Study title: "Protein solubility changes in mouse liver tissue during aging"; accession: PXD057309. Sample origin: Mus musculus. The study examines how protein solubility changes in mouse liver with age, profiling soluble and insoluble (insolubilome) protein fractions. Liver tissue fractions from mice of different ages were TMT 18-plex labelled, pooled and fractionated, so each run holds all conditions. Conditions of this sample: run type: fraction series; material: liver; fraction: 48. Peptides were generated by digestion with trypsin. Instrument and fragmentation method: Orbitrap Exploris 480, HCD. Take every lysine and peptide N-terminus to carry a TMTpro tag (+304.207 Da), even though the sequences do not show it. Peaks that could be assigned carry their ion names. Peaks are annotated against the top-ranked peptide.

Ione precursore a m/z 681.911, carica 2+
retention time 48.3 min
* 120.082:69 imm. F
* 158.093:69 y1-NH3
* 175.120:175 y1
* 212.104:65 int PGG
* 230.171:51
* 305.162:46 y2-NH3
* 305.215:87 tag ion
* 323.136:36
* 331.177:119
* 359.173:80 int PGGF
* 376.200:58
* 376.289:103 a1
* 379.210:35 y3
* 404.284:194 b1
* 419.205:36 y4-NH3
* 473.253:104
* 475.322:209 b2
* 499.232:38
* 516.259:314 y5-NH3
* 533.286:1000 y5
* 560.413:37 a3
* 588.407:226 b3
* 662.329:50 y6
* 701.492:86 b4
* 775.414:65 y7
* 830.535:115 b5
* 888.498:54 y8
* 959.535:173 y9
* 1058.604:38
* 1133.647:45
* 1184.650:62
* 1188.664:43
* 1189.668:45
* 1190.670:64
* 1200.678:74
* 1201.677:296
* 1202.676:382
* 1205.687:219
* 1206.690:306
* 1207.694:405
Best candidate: VAIIEPGGFR [99%]
PTMs: only the fixed ones; Theoretical neutral mass: 1361.7992 Da; Matched intensity: 58%; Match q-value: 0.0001; Precursor neutral mass: 1361.807 Da